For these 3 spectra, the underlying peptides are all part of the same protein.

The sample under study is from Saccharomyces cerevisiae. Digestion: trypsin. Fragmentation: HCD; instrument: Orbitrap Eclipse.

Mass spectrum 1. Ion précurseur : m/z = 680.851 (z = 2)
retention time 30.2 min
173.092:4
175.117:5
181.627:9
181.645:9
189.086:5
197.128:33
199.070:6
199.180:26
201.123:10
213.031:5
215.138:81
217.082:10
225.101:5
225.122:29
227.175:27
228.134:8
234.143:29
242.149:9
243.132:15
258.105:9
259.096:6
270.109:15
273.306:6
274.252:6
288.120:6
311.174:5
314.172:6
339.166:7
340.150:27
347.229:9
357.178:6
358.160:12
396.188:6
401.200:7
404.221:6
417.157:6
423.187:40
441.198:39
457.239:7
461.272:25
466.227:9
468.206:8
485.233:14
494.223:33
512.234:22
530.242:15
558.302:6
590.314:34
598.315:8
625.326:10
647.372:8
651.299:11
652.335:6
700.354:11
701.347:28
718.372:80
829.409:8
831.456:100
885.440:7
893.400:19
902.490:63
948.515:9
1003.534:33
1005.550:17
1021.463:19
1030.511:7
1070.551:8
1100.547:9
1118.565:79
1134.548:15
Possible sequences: {"ELDTAIQENISK": "secure"}
Ions assigned:
173.09  int TA
189.09  int DT-CO
199.07  int DT-H2O
201.12  int IS
215.14  a2
217.08  int DT
225.12  b2-H2O
228.13  int NI
234.14  y2
242.15  int IQ
243.13  b2
258.11  int QE
270.11  int DTA-H2O
288.12  int DTA
339.17  int ENI-H2O
340.15  b3-H2O
347.23  y3
357.18  int ENI
358.16  b3
401.20  int LDTA
441.20  b4-H2O
461.27  y4
485.23  int IQEN
512.23  b5-H2O
530.24  b5
590.31  y5
625.33  b6-H2O
700.35  y6-H2O
701.35  y6-NH3
718.37  y6
831.46  y7
902.49  y8
1003.53  y9
1100.55  y10-H2O
1118.57  y10

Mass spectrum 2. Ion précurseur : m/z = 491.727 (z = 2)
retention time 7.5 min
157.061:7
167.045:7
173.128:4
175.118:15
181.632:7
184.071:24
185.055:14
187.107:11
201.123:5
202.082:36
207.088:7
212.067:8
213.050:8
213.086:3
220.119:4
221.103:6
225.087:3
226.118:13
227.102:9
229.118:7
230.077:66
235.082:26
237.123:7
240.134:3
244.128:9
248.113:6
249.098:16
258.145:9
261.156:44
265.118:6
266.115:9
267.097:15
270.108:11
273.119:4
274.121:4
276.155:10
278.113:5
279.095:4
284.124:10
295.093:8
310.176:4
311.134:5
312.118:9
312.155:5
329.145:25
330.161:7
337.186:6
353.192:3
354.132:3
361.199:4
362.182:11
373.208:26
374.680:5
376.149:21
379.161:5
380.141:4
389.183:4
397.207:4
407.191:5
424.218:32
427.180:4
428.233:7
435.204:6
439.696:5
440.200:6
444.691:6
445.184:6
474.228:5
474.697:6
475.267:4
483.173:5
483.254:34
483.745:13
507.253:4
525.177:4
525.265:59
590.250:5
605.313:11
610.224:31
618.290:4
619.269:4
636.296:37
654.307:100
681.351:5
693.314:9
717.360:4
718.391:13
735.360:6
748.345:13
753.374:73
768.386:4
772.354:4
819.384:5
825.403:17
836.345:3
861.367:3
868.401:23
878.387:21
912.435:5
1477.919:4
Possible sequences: {"NDVETYNK": "secure"}
Ions assigned:
201.12  int VE-CO
202.08  a2
212.07  b2-H2O
213.05  b2-NH3
229.12  int VE
230.08  b2
237.12  int TY-CO
244.13  y2-NH3
261.16  y2
265.12  int TY
278.11  int YN
311.13  b3-H2O
312.12  b3-NH3
329.15  b3
379.16  int TYN
407.19  y3-NH3
424.22  y3
507.25  y4-H2O
525.27  y4
636.30  y5-H2O
654.31  y5
735.36  y6-H2O
753.37  y6
836.35  b7
868.40  y7

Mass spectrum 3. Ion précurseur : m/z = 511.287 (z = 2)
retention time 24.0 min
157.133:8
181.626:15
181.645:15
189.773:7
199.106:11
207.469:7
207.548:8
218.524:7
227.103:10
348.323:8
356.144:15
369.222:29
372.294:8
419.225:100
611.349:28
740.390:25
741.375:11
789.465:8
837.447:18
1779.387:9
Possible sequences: {"LAPEEIPPR": "secure"}
Ions assigned:
157.13  a2
199.11  int PE-CO
227.10  int PE
356.14  int PEE
369.22  y3
419.23  y7^2
611.35  y5
740.39  y6
837.45  y7

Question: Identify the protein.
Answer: FAS1 domain-containing protein YDR262W (YDR262W, Q12331).

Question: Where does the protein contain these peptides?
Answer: LAPEEIPPR (46-54), NDVETYNK (122-129), ELDTAIQENISK (173-184).

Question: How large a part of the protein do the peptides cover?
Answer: 29 of 272 residues covered (11%).